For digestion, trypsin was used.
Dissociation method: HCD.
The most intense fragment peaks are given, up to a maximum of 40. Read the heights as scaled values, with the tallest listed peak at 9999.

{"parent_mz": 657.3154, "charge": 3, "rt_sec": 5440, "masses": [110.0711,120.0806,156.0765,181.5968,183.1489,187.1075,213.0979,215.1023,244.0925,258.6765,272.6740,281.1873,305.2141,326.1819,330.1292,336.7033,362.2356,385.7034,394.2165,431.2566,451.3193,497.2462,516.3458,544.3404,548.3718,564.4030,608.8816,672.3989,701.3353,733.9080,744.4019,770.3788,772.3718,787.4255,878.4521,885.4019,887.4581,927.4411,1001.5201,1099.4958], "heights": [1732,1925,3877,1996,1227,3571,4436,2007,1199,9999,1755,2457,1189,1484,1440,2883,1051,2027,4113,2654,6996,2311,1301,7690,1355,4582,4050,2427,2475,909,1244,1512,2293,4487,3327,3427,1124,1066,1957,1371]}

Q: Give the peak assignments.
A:
ion	m/z
y1 +H	156.0765
y2 +G	213.0979
y3 +L	326.1819
y5 +GN	497.2462
y7 +GF	701.3353
y8 +A	772.3718
b1 +(tmtpro)-G	362.2356
b4 +S(ph)LQ	770.3788
b5 +D	885.4019
b7 +VD	1099.4958
b2-H3PO4	431.2566
b3-H3PO4	544.3404
b4-H3PO4	672.3989
b5-H3PO4	787.4255
b7-H3PO4	1001.5201
internal DV-CO	187.1075
internal DV	215.1023
internal QD	244.0925
internal DVD	330.1292
imm(H)	110.0711
imm(F)	120.0806
cleaved tag	305.2141

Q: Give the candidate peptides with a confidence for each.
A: (tmtpro)-GS(ph)LQDVDVAGFGNLGH (confident)

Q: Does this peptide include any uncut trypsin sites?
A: The peptide contains none.

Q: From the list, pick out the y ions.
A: y1, y2, y3, y5, y7 and y8.

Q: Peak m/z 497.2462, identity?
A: That peak, m/z 497.2462, is y5: the last 5 residues (GNLGH), charge 1+.

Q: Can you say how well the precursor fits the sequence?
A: The m/z calculates to 657.3162, so the error is -1.2 ppm.